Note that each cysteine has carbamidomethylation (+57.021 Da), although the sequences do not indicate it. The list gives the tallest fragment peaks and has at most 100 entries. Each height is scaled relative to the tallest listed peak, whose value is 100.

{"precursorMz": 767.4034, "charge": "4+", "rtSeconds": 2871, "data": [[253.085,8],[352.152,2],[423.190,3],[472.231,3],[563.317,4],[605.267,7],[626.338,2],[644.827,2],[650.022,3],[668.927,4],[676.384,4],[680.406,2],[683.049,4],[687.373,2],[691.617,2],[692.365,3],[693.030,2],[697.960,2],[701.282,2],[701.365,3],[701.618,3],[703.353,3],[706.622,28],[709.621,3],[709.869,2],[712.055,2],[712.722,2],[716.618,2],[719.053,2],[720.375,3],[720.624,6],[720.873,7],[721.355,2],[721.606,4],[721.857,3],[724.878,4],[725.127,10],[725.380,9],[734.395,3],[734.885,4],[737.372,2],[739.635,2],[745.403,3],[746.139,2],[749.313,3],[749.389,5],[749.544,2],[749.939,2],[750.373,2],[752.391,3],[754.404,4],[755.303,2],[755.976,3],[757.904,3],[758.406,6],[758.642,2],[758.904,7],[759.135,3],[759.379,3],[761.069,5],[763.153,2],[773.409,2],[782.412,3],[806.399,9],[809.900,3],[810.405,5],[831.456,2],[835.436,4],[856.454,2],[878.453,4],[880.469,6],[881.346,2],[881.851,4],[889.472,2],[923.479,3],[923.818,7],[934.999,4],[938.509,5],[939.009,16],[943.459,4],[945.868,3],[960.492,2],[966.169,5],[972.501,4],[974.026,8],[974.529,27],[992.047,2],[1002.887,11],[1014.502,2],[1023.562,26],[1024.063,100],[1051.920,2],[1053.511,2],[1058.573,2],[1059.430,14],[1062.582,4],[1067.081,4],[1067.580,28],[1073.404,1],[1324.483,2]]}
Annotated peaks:
  563.317 y5
  749.389 y7 +AD
  806.399 y8 +G
  943.459 y9 +H
  472.231 y9++
  1014.502 y10 +A
  734.395 y15++
  880.469 y26+++
  923.479 y27+++ +E
  966.169 y28+++ +Q
  724.878 y28++++
  878.453 b17++
  934.999 b18++ +I
  1062.582 b21++ +IAA
  754.404 b22+++ +H
  773.409 b23+++ +G
  835.436 b25+++ +AD
  725.380 y15-H2O++
  763.153 precursor-NH3++++
  725.127 y28++++ M+1
  923.818 y27+++ M+1
Interpretation: AVQEGNGKTRTQTLDGVIIAAHGADSSRTL
Posterior probability: 90%
PTMs: none | Theoretical neutral mass: 3065.5854 Da | Error: -0.3 ppm | Cleavages seen: 11 of 29 | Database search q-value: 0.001 | Protein's organism: Chlamydomonas reinhardtii | Observed mass: 3065.584 Da

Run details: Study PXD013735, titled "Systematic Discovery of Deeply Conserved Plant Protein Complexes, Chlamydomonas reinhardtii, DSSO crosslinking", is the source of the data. This one is from Chlamydomonas reinhardtii. Sample conditions: run type: fraction series; strain: UTEX 90; material: whole-cell native extract; treatment: DSSO crosslinking (0.5 mM, 1 hour); extract: size exclusion chromatography fraction of native extract; fraction: SEC fraction 15. Protease for the digest: chymotrypsin. The measurements used Orbitrap Fusion Lumos as the mass spectrometer and CID for fragmentation.